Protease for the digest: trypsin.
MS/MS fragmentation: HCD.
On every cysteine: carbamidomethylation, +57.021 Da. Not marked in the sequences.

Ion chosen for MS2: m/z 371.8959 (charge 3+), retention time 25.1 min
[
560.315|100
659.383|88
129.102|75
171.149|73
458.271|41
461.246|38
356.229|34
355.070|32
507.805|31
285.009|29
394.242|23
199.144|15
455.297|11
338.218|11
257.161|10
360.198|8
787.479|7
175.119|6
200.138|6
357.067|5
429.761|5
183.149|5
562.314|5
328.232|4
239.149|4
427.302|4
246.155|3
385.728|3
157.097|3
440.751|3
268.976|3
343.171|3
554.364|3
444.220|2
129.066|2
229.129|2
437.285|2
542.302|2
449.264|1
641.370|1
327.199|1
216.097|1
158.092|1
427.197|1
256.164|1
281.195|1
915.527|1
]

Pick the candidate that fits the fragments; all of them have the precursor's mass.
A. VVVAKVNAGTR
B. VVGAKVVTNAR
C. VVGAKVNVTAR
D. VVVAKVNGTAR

VVGAKVVTNAR, choice B. Totals of matched b and y ions: 5 for A, 17 for B, 15 for C and 6 for D.

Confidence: 99%
Annotated peaks: 175.12 = y1, 246.16 = y2, 360.20 = y3, 461.25 = y4, 560.32 = y5, 659.38 = y6, 787.48 = y7, 394.24 = y7++, 429.76 = y8++, 915.53 = y9, 458.27 = y9++, 507.81 = y10++, 199.14 = b2, 256.16 = b3, 327.20 = b4, 455.30 = b5, 554.36 = b6, 158.09 = y1-NH3, 229.13 = y2-NH3, 343.17 = y3-NH3, 444.22 = y4-NH3, 542.30 = y5-H2O, 641.37 = y6-H2O, 385.73 = y7-NH3++, 449.26 = y9-H2O++, 437.29 = b5-H2O, 171.15 = a2, 427.30 = a5, 129.07 = internal GA, 129.10 = internal VG-CO, 157.10 = internal VG, 200.14 = internal AK, 216.10 = internal TN, 257.16 = internal GAK, 356.23 = internal VGAK